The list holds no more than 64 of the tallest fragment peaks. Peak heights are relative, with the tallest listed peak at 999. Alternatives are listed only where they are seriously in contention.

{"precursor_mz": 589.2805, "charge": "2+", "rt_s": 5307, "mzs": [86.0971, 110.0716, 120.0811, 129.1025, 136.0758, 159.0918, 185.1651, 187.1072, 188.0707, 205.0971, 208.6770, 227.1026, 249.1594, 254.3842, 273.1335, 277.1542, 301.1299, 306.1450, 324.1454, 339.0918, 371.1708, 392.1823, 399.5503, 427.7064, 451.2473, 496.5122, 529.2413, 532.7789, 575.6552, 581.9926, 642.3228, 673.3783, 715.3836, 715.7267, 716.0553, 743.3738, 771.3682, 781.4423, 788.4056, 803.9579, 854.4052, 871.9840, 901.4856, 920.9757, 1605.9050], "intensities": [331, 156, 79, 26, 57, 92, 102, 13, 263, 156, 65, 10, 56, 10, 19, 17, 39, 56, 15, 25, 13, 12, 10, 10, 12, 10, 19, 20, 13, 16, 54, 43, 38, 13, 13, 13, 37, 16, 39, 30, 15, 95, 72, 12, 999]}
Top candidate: HYLDLETTW - 0.99
Theoretical neutral mass: 1176.5451 Da; Bond coverage: 6 of 8; Protein's organism: Homo sapiens; Neutral mass: 1176.546 Da
Annotated peaks: [(86.0971, "imm. L/I"), (110.0716, "imm. H"), (136.0758, "imm. Y"), (159.0918, "imm. W"), (205.0971, "y1"), (273.1335, "a2"), (301.1299, "b2"), (306.1450, "y2"), (392.1823, "int(YLD)"), (427.7064, "b7-H2O^2+"), (529.2413, "b4"), (642.3228, "b5"), (771.3682, "b6"), (854.4052, "b7-H2O")]
Likely interfering peptide: IYLDTHFRL/2 at m/z 589.32, with b2 277.1542, y5 673.3783, b6 743.3738, y6 788.4056, y7 901.4856

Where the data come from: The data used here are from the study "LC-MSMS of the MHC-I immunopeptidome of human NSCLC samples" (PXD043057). Species sampled: Homo sapiens. Conditions of this sample: material: lung tumor tissue; clinical group: non-small cell lung carcinoma; extract: MHC class I immunoprecipitation (W6/32), eluted peptides. Proteolytic digestion was not part of the sample preparation. Acquisition instrument: orbitrap.